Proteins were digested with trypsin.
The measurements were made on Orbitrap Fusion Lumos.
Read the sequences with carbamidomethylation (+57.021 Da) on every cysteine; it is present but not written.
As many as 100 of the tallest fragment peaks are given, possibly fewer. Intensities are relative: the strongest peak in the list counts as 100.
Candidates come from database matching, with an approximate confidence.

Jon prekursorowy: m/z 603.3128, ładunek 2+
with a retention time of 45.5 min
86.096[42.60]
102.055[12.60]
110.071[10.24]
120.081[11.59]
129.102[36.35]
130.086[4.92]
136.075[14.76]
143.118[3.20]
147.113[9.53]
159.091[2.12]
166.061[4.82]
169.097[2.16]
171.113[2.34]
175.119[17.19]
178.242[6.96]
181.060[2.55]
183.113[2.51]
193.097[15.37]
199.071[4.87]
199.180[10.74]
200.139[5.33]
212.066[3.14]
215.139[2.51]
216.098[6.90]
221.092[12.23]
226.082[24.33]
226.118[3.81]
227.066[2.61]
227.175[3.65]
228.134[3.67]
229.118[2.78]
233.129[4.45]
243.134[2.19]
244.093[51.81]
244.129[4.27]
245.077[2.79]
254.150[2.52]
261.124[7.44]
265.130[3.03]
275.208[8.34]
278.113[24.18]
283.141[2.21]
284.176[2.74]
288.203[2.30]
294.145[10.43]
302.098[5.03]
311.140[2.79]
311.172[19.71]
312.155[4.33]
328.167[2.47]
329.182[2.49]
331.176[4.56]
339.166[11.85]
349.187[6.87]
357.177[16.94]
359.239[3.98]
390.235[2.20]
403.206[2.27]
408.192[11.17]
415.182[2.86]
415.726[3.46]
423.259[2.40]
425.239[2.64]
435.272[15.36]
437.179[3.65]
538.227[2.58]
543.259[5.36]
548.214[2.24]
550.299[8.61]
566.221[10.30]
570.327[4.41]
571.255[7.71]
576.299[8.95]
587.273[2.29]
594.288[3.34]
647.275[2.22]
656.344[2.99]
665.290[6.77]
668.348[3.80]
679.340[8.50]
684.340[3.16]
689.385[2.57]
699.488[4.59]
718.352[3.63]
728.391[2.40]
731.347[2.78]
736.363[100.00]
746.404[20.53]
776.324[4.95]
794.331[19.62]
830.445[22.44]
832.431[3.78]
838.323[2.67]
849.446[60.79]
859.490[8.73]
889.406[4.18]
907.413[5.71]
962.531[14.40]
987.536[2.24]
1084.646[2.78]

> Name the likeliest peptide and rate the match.
ENILGEDFLR
P(correct): 99%

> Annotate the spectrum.
175.12	y1 +R
288.20	y2 +L
435.27	y3 +F
550.30	y4 +D
679.34	y5 +E
736.36	y6 +G
849.45	y7 +L
962.53	y8 +I
244.09	b2 +EN
357.18	b3 +I
718.35	y6-H2O
226.08	b2-H2O
227.07	b2-NH3
339.17	b3-H2O
102.06	a1
216.10	a2
329.18	a3
143.12	int. LG-CO
171.11	int. LG
199.18	int. IL-CO
200.14	int. NI-CO
227.18	int. IL
228.13	int. NI
245.08	int. ED
302.10	int. GED
415.18	int. LGED
86.10	immonium L/I
120.08	immonium F
Apparently also in the isolation window: GYGVPYFYLK [z=2] - y1 147.11, b2 221.09, b3 278.11, y3 423.26, y4 570.33, y6 830.45